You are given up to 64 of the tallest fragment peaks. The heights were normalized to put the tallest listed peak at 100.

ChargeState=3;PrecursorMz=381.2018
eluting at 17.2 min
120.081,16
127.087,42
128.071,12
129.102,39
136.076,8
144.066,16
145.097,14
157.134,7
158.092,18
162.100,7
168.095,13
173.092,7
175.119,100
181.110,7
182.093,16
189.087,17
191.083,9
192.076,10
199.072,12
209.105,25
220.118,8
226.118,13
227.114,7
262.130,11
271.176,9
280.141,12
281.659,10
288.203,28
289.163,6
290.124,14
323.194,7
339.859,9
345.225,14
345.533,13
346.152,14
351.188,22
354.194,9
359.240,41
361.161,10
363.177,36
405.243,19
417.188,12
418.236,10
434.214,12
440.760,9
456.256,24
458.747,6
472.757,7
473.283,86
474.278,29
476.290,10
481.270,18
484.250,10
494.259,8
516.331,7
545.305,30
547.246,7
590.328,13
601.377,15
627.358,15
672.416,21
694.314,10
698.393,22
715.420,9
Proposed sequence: none found
Precursor neutral mass: 1140.584 Da

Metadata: Cleaved with trypsin.